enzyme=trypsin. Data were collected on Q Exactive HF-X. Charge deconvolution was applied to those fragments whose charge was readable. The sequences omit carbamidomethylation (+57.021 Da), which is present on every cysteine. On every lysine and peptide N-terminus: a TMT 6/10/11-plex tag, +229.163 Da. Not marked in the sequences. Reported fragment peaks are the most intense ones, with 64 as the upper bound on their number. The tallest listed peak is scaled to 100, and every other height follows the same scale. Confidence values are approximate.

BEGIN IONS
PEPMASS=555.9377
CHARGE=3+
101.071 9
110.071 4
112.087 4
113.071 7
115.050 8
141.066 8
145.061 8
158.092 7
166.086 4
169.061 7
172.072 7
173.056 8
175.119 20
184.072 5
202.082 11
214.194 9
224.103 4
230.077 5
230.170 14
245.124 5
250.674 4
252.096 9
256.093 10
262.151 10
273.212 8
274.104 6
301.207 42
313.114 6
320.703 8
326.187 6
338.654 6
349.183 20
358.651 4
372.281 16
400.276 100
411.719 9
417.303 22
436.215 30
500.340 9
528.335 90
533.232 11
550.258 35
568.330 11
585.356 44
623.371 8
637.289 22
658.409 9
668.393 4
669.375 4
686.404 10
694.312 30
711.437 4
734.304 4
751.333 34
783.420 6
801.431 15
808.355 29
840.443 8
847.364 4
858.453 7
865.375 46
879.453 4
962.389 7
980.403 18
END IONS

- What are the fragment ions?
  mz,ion
175.119,y(1)
262.151,y(2)
349.183,y(3)
436.215,y(4)
550.258,y(5)
637.289,y(6)
694.312,y(7)
751.333,y(8)
808.355,y(9)
865.375,y(10)
980.403,y(11)
301.207,b(1)
400.276,b(2)
528.335,b(3)
585.356,b(4)
686.404,b(5)
801.431,b(6)
858.453,b(7)
158.092,y(1)-NH3
245.124,y(2)-NH3
533.232,y(5)-NH3
338.654,y(7)-H2O++
734.304,y(8)-NH3
847.364,y(10)-H2O
962.389,y(11)-H2O
568.330,b(4)-NH3
668.393,b(5)-H2O
669.375,b(5)-NH3
783.420,b(6)-H2O
840.443,b(7)-H2O
273.212,a(1)
372.281,a(2)
500.340,a(3)
658.409,a(5)
115.050,internal GG
145.061,internal GS
172.072,internal GGG
173.056,internal DG
184.072,internal SN-H2O
202.082,internal SN
230.077,internal DGG
256.093,internal GTD-H2O
274.104,internal GTD
101.071,immonium Q
112.087,immonium R-NH3
230.170,whole tag

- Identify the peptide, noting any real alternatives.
  AVQGTDGGGGSNSSSR
Chance of being right: 0.99

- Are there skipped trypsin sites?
  Count: 0.

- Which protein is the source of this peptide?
  Oxysterol-binding protein-related protein 10 (OSBPL10, Q9BXB5), residues 4 to 19.

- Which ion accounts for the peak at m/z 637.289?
  That peak, m/z 637.289, is y(6): the last 6 residues (SNSSSR), charge 1+.

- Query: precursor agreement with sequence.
  m/z (calc) = 555.9378; error = -0.3 ppm.